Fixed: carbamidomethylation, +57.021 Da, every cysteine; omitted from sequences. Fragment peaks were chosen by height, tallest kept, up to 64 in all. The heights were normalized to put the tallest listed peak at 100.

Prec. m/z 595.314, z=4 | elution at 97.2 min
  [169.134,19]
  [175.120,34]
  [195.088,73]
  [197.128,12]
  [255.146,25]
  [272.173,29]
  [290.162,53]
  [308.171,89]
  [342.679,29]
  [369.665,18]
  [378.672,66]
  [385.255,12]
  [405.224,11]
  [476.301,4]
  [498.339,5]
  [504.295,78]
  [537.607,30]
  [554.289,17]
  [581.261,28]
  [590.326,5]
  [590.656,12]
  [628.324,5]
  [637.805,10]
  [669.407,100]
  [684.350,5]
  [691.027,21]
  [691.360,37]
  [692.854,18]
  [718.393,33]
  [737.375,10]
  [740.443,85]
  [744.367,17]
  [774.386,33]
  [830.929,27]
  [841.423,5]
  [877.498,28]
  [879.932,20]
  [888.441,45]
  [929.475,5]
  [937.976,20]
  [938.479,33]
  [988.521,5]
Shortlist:
1) HGLPVVDLYELVQHAGNILPR, carrying a potassium ion in place of a proton (+37.956 Da) at an undetermined site (confidence 0.90)
Measured neutral mass: 2377.227 Da
Fragment matches:
  169.134 internal PV-CO
  175.120 y1+
  195.088 b2+
  197.128 internal PV
  255.146 y2-NH3+
  272.173 y2+
  290.162 b3-H2O+
  308.171 b3+
  385.255 y3+
  405.224 b4+
  498.339 y4+
  504.295 b5+
  554.289 y14+++
  581.261 b10++
  637.805 b11++
  669.407 y6+
  684.350 y12-NH3++
  691.027 y18+++
  691.360 y18+++ M+1
  692.854 y12++
  718.393 b7+
  740.443 y7+
  774.386 y13++
  830.929 y14++
  877.498 y8+
  879.932 y15-NH3++
  888.441 y15++
  929.475 y16-NH3++
  937.976 y16++
  938.479 y16++ M+1
  988.521 y9-NH3+

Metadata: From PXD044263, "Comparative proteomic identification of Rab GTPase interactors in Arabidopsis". The sample comes from Arabidopsis thaliana. Sample conditions: strain: Col-0; material: roots; treatment: naphthyl acetic acid; dose: 5 µM; time: 3 days after treatment (17 days growth); medium: 0.3x Murashige and Skoog, 1% sucrose, liquid; extract: anti-GFP co-immunoprecipitation of crosslinked microsomes. Cleavage enzyme: trypsin. Instrument | Q Exactive.